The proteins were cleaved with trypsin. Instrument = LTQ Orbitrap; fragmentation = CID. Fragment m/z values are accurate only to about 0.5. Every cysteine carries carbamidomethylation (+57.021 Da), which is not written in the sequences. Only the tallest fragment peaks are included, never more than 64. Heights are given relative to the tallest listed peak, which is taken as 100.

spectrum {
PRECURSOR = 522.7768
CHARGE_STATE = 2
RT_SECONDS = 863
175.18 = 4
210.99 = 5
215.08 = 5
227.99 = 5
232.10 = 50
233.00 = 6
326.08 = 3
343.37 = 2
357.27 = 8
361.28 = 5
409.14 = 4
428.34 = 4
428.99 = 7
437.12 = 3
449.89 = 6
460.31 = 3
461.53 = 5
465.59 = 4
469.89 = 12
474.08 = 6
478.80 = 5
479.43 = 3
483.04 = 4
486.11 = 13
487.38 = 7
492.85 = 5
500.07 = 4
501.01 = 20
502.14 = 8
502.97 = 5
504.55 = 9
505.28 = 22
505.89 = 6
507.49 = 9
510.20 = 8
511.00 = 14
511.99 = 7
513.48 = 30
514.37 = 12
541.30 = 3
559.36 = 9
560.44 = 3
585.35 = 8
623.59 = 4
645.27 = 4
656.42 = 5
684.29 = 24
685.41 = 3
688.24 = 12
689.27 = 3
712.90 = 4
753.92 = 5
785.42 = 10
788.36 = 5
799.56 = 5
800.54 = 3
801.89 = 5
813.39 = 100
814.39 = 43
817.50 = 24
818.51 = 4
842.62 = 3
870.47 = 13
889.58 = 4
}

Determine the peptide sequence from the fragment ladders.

The precursor at m/z 522.7768, charge 2+, has a neutral mass of 1043.539 Da.

y series | from C-terminus | start H2O + H+ (19.018):
y1 175.18: +156.16 = R
y2 232.10: +56.92 = G
y3 361.28: +129.18 = E
y4 460.31: +99.03 = V
y5 559.36: +99.05 = V
y6 688.24: +128.88 = E
y7 817.50: +129.26 = E
End of the y ladder to MH+: 227.05 = a gap, perhaps A + R, or K/Q + V, or L/I + N

The b series goes from the N-terminus, and its starting value is a proton (1.007):
b? 357.27: +356.26 = an unresolved gap
b? 486.11: +128.84 = E
b? 585.35: +99.24 = V
b? 684.29: +98.94 = V
b? 813.39: +129.10 = E
b? 870.47: +57.08 = G
Spacing between the final b ion and MH+ minus water: 156.07 = R

What the steps support is [227.05 Da]EEVVEGR; they leave the rest open.

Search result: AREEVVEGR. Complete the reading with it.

AR weighs 227.138, for the gap of 227.05.
The peptide's calculated mass is 1043.536 Da.

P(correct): 0.99
Assigned peaks:
175.18 y1
232.10 y2
361.28 y3
460.31 y4
559.36 y5
688.24 y6
817.50 y7
357.27 b3
486.11 b4
585.35 b5
684.29 b6
813.39 b7
870.47 b8
215.08 y2-NH3
541.30 y5-H2O
210.99 b2-NH3
785.42 a7
513.48 precursor-H2O(2+)
560.44 y5 M+1
685.41 b6 M+1
689.27 y6 M+1
814.39 b7 M+1
818.51 y7 M+1